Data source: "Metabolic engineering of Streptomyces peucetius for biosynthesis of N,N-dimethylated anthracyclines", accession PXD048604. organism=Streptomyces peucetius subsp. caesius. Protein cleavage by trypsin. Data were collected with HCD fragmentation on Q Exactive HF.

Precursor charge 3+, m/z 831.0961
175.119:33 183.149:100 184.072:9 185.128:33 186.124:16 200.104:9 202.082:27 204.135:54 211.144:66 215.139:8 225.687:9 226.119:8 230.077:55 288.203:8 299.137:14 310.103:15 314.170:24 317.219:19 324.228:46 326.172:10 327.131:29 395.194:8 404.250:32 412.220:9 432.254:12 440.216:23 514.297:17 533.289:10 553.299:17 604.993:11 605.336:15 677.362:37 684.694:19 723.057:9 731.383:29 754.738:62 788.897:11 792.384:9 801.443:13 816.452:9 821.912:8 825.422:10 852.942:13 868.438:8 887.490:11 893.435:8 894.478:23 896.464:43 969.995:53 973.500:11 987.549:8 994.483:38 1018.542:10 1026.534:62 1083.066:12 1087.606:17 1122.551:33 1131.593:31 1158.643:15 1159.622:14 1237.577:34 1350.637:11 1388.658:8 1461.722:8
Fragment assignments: [(204.135, "y_2+"), (317.219, "y_3+"), (404.250, "y_4+"), (533.289, "y_5+"), (731.383, "y_14++"), (788.897, "y_15++"), (852.942, "y_16++"), (896.464, "y_17++"), (969.995, "y_18++"), (1026.534, "y_19++"), (1131.593, "y_21++"), (754.738, "y_21+++"), (230.077, "b_2+"), (327.131, "b_3+"), (440.216, "b_4+"), (553.299, "b_5+"), (186.124, "y_2-H2O+"), (202.082, "a_2+"), (299.137, "a_3+"), (412.220, "a_4+"), (825.422, "parent-NH3+++"), (324.228, "internal-PIL"), (326.172, "internal-DPI")]
Matches:
  (+57.02)-GDPILFSKDEGIRAETTAESLGK: more likely than not, 65%
  GD(+57.02)PILFSKDEGIRAETTAESLGK: less likely, 5%
Measured neutral mass: 2490.266 Da